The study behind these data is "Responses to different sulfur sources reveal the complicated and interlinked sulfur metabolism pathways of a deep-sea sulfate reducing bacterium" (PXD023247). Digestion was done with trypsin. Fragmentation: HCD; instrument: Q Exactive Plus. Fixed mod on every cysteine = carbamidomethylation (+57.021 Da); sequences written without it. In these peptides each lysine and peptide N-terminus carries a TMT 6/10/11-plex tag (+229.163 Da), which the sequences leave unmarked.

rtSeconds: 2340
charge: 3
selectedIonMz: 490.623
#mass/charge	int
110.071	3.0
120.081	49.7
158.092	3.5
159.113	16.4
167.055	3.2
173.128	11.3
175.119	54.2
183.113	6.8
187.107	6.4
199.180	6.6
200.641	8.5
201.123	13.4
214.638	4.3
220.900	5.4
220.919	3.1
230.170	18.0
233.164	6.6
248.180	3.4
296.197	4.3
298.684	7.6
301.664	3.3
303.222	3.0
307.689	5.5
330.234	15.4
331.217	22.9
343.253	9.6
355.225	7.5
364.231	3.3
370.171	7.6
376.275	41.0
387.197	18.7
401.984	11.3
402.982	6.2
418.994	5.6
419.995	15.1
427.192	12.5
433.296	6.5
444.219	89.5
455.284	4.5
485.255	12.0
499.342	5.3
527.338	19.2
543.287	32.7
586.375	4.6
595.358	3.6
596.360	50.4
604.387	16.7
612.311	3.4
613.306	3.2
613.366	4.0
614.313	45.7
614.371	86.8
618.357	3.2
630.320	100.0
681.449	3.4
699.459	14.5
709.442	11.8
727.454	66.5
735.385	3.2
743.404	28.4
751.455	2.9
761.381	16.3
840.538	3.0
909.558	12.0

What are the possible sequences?
TPVSIISVGPDR
Match probability: 99%

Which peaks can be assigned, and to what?
158.09	y1-NH3
159.11	int. VS-CO
173.13	int. SI-CO
175.12	y1
183.11	int. SI-H2O
187.11	int. VS
201.12	int. SI
230.17	intact tag
303.22	a1
331.22	b1
370.17	y3-NH3
387.20	y3
427.19	y4-NH3
444.22	y4
499.34	a3
527.34	b3
543.29	y5
586.38	a4
596.36	b4-H2O
612.31	y6-H2O
614.37	b4
630.32	y6
699.46	a5
709.44	b5-H2O
727.45	b5
743.40	y7
840.54	b6
909.56	b7-H2O